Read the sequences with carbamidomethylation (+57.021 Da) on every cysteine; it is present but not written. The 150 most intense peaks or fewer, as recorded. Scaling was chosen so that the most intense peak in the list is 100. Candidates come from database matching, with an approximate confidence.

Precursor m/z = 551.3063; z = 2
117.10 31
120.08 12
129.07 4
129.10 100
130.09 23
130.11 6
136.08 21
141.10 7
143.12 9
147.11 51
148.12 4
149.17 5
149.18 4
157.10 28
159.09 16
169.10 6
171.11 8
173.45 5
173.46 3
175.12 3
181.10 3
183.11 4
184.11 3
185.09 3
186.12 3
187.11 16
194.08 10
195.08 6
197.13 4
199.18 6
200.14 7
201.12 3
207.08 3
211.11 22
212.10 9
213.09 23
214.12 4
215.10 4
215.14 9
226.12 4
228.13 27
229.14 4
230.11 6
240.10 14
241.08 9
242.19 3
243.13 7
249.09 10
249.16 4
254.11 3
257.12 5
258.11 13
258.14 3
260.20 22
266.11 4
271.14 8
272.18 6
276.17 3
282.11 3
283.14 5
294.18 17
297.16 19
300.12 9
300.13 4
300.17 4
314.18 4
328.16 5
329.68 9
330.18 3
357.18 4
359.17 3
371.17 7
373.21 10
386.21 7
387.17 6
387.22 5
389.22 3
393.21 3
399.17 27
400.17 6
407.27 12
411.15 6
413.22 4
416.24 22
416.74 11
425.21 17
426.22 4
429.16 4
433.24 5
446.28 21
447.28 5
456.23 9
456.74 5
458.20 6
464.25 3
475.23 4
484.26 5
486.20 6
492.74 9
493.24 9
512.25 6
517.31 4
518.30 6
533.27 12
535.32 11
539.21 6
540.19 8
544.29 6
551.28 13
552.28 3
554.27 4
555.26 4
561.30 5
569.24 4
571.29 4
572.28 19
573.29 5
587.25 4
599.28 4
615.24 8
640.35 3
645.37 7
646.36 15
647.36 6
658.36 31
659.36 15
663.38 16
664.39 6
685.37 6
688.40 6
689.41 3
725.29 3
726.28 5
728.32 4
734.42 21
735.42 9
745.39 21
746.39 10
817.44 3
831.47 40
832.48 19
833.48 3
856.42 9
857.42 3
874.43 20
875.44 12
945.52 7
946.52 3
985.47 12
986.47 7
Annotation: 147.11 (y1 +K); 260.20 (y2 +I); 407.27 (y3 +F); 535.32 (y4 +Q); 663.38 (y5 +Q); 734.42 (y6 +A); 831.47 (y7 +P); 416.24 (y7 2+); 945.52 (y8 +N); 157.10 (b2 +GV); 271.14 (b3 +N); 130.09 (y1-NH3); 242.19 (y2-H2O); 517.31 (y4-H2O); 518.30 (y4-NH3); 646.36 (y5-NH3); 254.11 (b3-NH3); 129.10 (a2); 283.14 (int(NPA)); 297.16 (int(PAQ)); 328.16 (int(AQQ)); 389.22 (int(QFI)); 425.21 (int(PAQQ)); 475.23 (int(AQQF)); 572.28 (int(PAQQF)); 685.37 (int(PAQQFI)); 120.08 (imm. F); 130.11 (a2 isotope); 148.12 (y1 isotope); 416.74 (y7 2+ isotope); 426.22 (int(PAQQ) isotope); 573.29 (int(PAQQF) isotope); 647.36 (y5-NH3 isotope); 664.39 (y5 isotope); 735.42 (y6 isotope); 832.48 (y7 isotope); 833.48 (y7 2nd isotope); 946.52 (y8 isotope)
Call: GVNPAQQFIK
Confidence: 99%
Competing matches: -
Modifications: none; Share of listed intensity explained: 39%; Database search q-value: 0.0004; From protein: Signal recognition particle protein (ffh, D5RDD1); Residues the ladder does not order: G1-V2
Another precursor seems to contribute: VQESPDWLK [z=2] - 228.13 (b2); 357.18 (b3); 446.28 (y3); 561.30 (y4); 658.36 (y5); 745.39 (y6); 874.43 (y7)

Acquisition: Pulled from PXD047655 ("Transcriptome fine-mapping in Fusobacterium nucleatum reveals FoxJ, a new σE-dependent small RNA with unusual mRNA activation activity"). Origin (species): Fusobacterium nucleatum subsp. nucleatum ATCC 23726. Sample conditions: strain: ATCC 23726; material: cells; genome: NZ_CP028109.1. Protease used: trypsin. Precursors were fragmented using HCD; instrument: Orbitrap Fusion.